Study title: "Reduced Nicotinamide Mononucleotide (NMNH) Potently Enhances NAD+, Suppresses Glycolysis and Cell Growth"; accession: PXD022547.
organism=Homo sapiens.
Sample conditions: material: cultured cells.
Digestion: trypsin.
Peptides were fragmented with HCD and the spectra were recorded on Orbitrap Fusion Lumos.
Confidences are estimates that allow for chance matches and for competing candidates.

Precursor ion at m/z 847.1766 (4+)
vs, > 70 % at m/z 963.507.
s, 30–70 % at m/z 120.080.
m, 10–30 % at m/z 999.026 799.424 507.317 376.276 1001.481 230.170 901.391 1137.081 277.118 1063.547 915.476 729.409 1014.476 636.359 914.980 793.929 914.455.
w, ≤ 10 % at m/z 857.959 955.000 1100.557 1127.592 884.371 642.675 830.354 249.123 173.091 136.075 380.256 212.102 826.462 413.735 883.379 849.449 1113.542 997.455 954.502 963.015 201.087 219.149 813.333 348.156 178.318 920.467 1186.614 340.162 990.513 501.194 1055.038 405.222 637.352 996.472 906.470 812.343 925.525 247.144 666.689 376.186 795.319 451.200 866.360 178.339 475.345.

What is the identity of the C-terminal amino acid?
Residue: lysine (K).

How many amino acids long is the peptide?
Number of residues: 26.

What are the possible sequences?
AEDNADTLALVFEAPNQEK(+229.16)VSDYEMK(+229.16) [99%]

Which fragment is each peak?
[(376.28, "y1"), (507.32, "y2"), (636.36, "y3"), (799.42, "y4"), (914.46, "y5"), (1001.48, "y6"), (1100.56, "y7"), (729.41, "y8^2+"), (793.93, "y9^2+"), (857.96, "y10^2+"), (914.98, "y11^2+"), (963.51, "y12^2+"), (642.68, "y12^3+"), (999.03, "y13^2+"), (1063.55, "y14^2+"), (1137.08, "y15^2+"), (1186.61, "y16^2+"), (201.09, "b2"), (501.19, "b5"), (830.35, "b8"), (901.39, "b9"), (1014.48, "b10"), (1113.54, "b11"), (849.45, "y10-NH3^2+"), (906.47, "y11-NH3^2+"), (954.50, "y12-H2O^2+"), (955.00, "y12-NH3^2+"), (990.51, "y13-NH3^2+"), (1055.04, "y14-NH3^2+"), (812.34, "b8-H2O"), (813.33, "b8-NH3"), (883.38, "b9-H2O"), (884.37, "b9-NH3"), (996.47, "b10-H2O"), (997.46, "b10-NH3"), (173.09, "a2"), (212.10, "int. PN"), (219.15, "int. VF-CO"), (247.14, "int. VF"), (249.12, "int. FE-CO"), (277.12, "int. FE"), (340.16, "int. PNQ"), (348.16, "int. FEA"), (376.19, "int. VFE"), (826.46, "int. PNQEK(+229.16)"), (925.53, "int. PNQEK(+229.16)V"), (120.08, "F immonium"), (136.08, "Y immonium"), (230.17, "cleaved tag"), (915.48, "y11^2+ isotope")]

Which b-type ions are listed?
b2, b5, b8, b9, b10 and b11.

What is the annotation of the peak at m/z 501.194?
The signal at m/z 501.194 corresponds to b5, namely the first 5 residues (AEDNA), charge 1+.